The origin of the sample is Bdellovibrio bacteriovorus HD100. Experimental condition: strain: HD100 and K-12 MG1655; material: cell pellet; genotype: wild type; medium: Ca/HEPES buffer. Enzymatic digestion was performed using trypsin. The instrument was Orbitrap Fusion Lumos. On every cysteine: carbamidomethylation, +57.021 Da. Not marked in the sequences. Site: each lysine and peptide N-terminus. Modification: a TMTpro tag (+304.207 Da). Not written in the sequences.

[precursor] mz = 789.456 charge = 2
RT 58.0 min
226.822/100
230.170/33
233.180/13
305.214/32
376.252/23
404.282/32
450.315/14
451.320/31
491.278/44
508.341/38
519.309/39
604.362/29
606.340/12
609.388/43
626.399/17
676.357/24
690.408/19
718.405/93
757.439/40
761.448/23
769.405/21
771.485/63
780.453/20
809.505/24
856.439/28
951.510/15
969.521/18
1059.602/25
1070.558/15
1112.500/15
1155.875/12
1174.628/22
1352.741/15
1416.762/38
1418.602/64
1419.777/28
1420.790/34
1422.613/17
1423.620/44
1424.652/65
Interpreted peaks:
451.320 y1
508.341 y2
609.388 y3
809.505 y5
1059.602 y7
1174.628 y8
404.282 b1
519.309 b2
606.340 b3
769.405 b4
856.439 b5
969.521 b6
951.510 b6-H2O
780.453 prec-H2O²⁺
305.214 whole tag
Best match: VDSYSITGK 99%
Modified residues: only the fixed ones; Intensity explained: 31%; Bond coverage: 8 of 8; Source protein: TIGR03545 family protein (Bd2946, Q6MJ40); Position in protein: 452-460; Precursor neutral mass: 1576.897 Da; Order not fixed by the main ion series: none